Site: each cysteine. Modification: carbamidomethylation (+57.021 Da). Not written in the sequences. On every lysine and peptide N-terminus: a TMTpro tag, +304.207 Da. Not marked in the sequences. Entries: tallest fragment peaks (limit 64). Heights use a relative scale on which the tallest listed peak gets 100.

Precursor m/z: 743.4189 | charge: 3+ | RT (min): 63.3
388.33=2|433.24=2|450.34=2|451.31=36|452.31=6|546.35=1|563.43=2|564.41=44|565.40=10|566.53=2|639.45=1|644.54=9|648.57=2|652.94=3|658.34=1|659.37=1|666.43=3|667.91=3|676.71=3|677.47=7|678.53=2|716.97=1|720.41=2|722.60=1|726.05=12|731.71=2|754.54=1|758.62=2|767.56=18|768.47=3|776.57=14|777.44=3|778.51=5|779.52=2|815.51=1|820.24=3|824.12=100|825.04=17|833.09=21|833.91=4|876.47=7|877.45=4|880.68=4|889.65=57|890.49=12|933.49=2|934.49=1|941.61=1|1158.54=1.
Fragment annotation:
* 451.31 = y1 +K
* 564.41 = y2 +L
* 677.47 = y3 +L
* 778.51 = y4 +T
* 648.57 = y8(2+)
* 433.24 = b1 +Q
* 720.41 = b4 +TGE
* 777.44 = b5 +G
* 876.47 = b6 +V
* 933.49 = b7 +G
* 644.54 = b10(2+) +PQE
* 726.05 = b11(2+) +Y
* 776.57 = b12(2+) +T
* 833.09 = b13(2+) +L
* 889.65 = b14(2+) +L
* 667.91 = y9-H2O(2+)
* 767.56 = b12-H2O(2+)
* 824.12 = b13-H2O(2+)
* 880.68 = b14-H2O(2+)
* 452.31 = y1 M+1
* 565.40 = y2 M+1
* 678.53 = y3 M+1
* 779.52 = y4 M+1
* 877.45 = b6 M+1
* 934.49 = b7 M+1
Sequences that fit:
1. QTGEGVGPQEYTLLK, 0.99
Modified residues: only the fixed ones
Theoretical neutral mass: 2227.2345 Da
Bond coverage: 10 of 14
Organism: Homo sapiens

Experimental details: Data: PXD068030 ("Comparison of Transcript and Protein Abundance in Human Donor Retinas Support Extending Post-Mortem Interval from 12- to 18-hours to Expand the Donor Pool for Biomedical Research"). Taxonomy: Homo sapiens. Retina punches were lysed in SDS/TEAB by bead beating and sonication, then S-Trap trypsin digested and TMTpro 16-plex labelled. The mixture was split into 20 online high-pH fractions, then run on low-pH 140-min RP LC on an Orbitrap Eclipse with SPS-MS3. Experimental condition: material: retina (macular punch inferior to fovea); mixed in multiplex: post-mortem interval 12 h and 18 h, 7 donors; fraction: high pH fraction 26% acetonitrile. Proteins were digested with trypsin. The measurements used Orbitrap Eclipse as the mass spectrometer and CID for fragmentation. Fragment masses are of low resolution, good to about 0.5 m/z.